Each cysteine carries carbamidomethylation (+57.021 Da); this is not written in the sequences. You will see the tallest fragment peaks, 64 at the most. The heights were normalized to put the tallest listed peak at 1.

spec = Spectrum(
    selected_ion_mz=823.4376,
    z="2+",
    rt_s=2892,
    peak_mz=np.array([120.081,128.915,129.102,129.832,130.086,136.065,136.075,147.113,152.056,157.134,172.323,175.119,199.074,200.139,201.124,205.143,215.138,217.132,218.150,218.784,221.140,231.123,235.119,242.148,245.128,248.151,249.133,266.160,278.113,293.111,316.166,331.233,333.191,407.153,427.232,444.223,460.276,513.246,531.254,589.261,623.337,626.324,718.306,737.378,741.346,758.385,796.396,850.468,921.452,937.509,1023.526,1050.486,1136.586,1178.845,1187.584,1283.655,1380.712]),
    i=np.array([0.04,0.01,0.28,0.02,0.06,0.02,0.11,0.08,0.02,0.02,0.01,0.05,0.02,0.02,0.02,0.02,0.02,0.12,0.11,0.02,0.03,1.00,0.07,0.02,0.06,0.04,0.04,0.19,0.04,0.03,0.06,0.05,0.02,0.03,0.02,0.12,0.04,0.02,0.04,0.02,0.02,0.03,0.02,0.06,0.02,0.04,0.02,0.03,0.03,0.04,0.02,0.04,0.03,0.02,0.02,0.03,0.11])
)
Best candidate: KHPFAQSLNYEIAK (prob. 99%)
Modifications: none; Error: -1.1 ppm; Explained intensity: 47%; Cleavages seen: 11 of 13; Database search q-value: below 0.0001; From protein: Phosphate acetyltransferase (pta, B4EZE0); Observed mass: 1644.861 Da
Fragment assignments: y1-H2O at 129.10; b2 at 266.16; internal-PFAQ at 444.22; y2 at 218.15; y12 at 1380.71; immonium Y at 136.08; y1 at 147.11; y1-NH3 at 130.09; internal-PFA at 316.17; y6 at 737.38; y3 at 331.23; immonium F at 120.08; internal-PFAQS at 531.25; y8 at 937.51; y4 at 460.28; b2-NH3 at 249.13; b2-H2O at 248.15; y10 at 1136.59; internal-NYE at 407.15; y11 at 1283.66; y7 at 850.47; b9 at 1023.53; y2-H2O at 200.14; y5 at 623.34; y2-NH3 at 201.12; b7 at 796.40

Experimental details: Species in the dataset: Candida albicans and Proteus mirabilis HI4320. Experimental condition: strain: HI4320; medium: KBM cell culture medium; treatment: none (unconditioned medium); time: 5 h. The proteins underwent trypsin digestion. Recorded on Q Exactive HF.